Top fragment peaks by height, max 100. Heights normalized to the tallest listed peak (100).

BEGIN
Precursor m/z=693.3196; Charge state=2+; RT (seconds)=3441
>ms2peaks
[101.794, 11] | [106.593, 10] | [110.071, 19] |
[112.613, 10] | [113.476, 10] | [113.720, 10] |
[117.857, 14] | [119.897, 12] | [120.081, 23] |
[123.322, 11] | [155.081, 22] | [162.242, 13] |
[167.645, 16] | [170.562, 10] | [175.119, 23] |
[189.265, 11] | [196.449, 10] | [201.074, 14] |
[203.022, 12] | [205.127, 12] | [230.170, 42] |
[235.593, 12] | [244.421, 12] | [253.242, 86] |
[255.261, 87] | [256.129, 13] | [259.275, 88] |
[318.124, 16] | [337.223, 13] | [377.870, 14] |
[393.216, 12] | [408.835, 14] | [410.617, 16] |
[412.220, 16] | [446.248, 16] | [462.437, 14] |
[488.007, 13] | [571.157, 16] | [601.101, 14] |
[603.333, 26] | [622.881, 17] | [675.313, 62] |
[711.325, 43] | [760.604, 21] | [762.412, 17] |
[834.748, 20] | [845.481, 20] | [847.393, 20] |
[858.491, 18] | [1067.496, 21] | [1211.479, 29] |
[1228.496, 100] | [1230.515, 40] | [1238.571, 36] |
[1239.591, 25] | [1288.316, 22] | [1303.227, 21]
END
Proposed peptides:
#1 [+229.1629]-SENDTAFGC[+57.0215]R (0.90)
Mods: a TMT 6/10/11-plex tag on the N-terminus and carbamidomethylation on C9
Elemental formula: C53[13C]4H89N16[15N]O21S
Intensity explained: 18%
Protein: Collagen type IV alpha-3-binding protein (MGAL_10B081543, A0A8B6HS35)
Position in protein: 66-75
Organism: Mytilus galloprovincialis
Stretches of unproven order: S1-E2, N3-D4, T5-A6, F7-C9
Peak labels: 120.081 -> imm. F; 175.119 -> y1; 230.170 -> tag ion; 318.124 -> y2-NH3; 446.248 -> b2; 675.313 -> b4; 711.325 -> y6; 847.393 -> b6

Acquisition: This sample is of Mytilus galloprovincialis origin. Protease used: trypsin. Note that the instrument was LTQ Orbitrap Elite.